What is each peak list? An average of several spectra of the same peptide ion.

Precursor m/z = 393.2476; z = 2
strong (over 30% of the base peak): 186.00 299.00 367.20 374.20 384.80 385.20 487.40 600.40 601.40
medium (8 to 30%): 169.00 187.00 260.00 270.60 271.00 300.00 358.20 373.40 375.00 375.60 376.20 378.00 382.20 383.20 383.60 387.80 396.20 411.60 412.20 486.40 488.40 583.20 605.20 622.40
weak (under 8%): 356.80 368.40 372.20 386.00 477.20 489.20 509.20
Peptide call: ANILNIK
Confidence in the match: 0.99
Monoisotopic mass: 784.4807 Da; Cleavages seen: 3 of 6; Residues whose order the peaks leave open: A1-N2, N5-K7
Annotated peaks: {"487.40": "y4", "600.40": "y5", "374.20": "y3", "385.20": "p-NH3 2+", "186.00": "b2", "299.00": "b3", "601.40": "y5 isotope", "488.40": "y4 isotope", "622.40": "b6-NH3", "169.00": "b2-NH3", "412.20": "b4", "509.20": "b5-NH3"}

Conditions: The sample material stems from Danio rerio. The data were collected using CID fragmentation. Fragments were measured at unit resolution, so match them within 0.5 m/z.